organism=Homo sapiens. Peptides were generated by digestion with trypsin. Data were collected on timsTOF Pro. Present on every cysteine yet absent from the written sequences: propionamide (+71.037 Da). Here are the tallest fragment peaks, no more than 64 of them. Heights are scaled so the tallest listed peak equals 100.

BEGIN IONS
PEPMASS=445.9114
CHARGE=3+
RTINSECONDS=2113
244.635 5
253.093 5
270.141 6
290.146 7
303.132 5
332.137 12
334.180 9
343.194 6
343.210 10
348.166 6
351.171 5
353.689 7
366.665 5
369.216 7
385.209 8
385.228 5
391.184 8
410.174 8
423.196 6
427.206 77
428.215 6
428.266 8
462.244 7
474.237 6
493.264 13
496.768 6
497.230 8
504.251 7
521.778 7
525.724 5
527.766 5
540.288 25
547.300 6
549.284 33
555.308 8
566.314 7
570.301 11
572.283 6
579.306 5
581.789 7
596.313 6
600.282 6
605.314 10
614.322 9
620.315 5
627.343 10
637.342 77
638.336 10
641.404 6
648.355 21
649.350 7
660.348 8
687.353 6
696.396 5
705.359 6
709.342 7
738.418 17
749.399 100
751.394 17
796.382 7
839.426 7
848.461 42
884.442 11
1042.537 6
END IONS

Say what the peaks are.
mz,ion
462.244,y(3)
549.284,y(4)
648.355,y(5)
749.399,y(6)
848.461,y(7)
493.264,y(8)(2+)
1042.537,y(9)
521.778,y(9)(2+)
570.301,y(10)(2+)
244.635,b(5)(2+)
332.137,y(2)-NH3
385.228,b(8)-H2O(2+)
474.237,internal VSIC

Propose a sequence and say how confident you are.
- PVPGHVTVSICR, very high

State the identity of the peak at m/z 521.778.
The signal at m/z 521.778 corresponds to y(9)(2+), namely the last 9 residues (GHVTVSICR), charge 2+.

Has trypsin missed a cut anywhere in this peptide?
No site was missed.

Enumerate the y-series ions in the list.
y3, y4, y5, y6, y7, y8, y9 and y10.